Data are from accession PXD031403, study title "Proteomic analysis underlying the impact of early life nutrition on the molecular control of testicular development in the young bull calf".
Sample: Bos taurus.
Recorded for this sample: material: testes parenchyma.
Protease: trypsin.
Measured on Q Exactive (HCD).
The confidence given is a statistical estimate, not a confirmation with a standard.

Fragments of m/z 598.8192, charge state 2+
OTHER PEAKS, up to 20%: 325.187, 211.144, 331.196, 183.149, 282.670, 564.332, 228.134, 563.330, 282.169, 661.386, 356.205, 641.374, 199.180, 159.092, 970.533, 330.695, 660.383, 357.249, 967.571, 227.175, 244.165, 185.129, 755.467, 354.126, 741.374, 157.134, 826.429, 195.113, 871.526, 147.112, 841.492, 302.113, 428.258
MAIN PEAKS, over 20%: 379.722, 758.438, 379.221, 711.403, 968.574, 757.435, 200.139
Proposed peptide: IAWDPPSSPVK (prob. 0.90)
Modifications: none; Elemental formula: C56H85N13O16; Calculated mass: 1195.6237 Da; Error: +0.1 ppm; Share of listed intensity explained: 11%; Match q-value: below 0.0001; Protein match: Collagen alpha-1(XIV) chain (COL14A1, E1BA17)
Peak labels: 147.112 -> y1, 157.134 -> a2, 159.092 -> immonium W, 185.129 -> b2, 356.205 -> y7^2, 711.403 -> y7, 826.429 -> y8
Likely interfering peptide: NLPLPPPPPPR [z=2] - 228.134 -> b2, 325.187 -> b3, 563.330 -> y5, 660.383 -> y6, 757.435 -> y7, 967.571 -> y9